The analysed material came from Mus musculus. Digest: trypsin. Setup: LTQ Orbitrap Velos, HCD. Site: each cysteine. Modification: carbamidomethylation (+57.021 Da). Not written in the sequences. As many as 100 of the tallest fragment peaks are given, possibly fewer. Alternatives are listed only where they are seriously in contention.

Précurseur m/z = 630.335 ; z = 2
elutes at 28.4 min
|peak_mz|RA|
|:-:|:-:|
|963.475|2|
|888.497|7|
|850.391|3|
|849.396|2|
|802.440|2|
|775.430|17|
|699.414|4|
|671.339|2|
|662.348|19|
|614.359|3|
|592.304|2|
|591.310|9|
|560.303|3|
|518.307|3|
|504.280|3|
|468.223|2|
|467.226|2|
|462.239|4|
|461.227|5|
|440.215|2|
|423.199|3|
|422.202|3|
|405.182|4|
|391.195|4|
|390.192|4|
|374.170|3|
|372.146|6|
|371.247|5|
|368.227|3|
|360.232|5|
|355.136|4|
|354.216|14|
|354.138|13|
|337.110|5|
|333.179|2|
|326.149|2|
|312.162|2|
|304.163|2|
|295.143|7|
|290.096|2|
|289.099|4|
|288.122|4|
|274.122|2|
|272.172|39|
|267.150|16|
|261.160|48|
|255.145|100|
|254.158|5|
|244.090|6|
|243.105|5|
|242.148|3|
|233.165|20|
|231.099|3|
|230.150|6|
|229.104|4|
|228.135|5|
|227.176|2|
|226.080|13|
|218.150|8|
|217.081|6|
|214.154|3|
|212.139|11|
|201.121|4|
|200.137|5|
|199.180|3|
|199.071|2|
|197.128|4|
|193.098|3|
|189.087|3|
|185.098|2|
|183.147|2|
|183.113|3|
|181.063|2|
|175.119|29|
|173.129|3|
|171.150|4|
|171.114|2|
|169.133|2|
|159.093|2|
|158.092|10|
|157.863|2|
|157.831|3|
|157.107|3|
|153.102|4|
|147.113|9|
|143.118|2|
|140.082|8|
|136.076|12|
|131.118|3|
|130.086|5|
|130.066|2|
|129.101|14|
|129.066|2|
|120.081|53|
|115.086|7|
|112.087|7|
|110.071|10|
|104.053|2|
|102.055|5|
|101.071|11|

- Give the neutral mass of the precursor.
  The m/z less the proton mass (1.00728), all multiplied by 2, is 1258.655 Da.

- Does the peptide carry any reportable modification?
  No.

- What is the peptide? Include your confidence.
  ENQLLASLSER (prob. 0.99)

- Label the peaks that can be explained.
  175.119 -> y1, 304.163 -> y2, 391.195 -> y3, 504.280 -> y4, 591.310 -> y5, 662.348 -> y6, 775.430 -> y7, 244.090 -> b2, 372.146 -> b3, 157.107 -> y1-H2O, 158.092 -> y1-NH3, 374.170 -> y3-NH3, 226.080 -> b2-H2O, 354.138 -> b3-H2O, 467.226 -> b4-H2O, 102.055 -> a1, 101.071 -> imm(Q), 112.087 -> imm(R-NH3)